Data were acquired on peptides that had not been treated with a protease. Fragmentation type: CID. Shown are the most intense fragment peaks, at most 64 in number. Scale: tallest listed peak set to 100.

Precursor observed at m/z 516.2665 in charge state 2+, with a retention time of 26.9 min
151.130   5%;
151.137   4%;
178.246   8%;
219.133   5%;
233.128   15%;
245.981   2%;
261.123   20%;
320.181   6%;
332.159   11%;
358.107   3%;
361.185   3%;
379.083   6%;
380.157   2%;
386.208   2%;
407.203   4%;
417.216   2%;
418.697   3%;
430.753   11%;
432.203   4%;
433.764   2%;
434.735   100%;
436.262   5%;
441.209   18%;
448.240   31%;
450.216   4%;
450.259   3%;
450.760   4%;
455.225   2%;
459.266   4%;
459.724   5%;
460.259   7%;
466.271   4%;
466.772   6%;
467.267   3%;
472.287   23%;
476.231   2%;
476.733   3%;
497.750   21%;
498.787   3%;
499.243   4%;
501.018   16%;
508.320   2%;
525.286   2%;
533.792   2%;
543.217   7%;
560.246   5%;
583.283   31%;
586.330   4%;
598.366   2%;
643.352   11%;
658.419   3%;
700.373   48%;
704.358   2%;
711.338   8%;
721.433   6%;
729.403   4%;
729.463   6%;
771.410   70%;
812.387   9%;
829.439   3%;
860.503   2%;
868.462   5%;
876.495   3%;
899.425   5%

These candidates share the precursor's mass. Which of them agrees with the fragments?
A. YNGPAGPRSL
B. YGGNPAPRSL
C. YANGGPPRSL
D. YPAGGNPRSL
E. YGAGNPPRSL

Candidate D, YPAGGNPRSL. The matched b and y ions number 6 for A, 6 for B, 6 for C, 13 for D and 6 for E.

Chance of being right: 99%
Marked peaks:
434.735 → y9^2
771.410 → y8
700.373 → y7
472.287 → y4
261.123 → b2
233.128 → a2
643.352 → y6
332.159 → b3
543.217 → b6-NH3
219.133 → y2
560.246 → b6
868.462 → y9
586.330 → y5
407.203 → b8^2
386.208 → y8^2